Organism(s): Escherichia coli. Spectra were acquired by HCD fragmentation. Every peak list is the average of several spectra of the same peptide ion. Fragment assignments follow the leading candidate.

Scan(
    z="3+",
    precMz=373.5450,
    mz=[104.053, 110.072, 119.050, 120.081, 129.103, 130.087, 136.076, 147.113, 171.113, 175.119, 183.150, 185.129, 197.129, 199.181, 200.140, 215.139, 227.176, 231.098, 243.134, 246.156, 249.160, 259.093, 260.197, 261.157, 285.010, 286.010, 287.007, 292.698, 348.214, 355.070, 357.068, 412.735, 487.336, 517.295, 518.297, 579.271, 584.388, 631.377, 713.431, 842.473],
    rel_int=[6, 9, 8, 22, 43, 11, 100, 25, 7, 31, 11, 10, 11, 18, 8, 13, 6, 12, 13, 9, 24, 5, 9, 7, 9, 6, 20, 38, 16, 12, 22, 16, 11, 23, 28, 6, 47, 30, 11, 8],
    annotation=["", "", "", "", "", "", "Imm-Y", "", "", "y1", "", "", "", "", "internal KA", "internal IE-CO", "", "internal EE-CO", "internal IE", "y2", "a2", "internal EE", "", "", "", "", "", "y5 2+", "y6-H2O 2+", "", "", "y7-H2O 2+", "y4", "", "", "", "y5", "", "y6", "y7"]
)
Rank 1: YIEEPIKAR - high
Mods: none
Molecular formula: C51H83N13O15
Cleavages seen: 6 of 8
Protein: ATP-dependent RNA helicase SrmB (srmB, P21507)
Residues: 366-374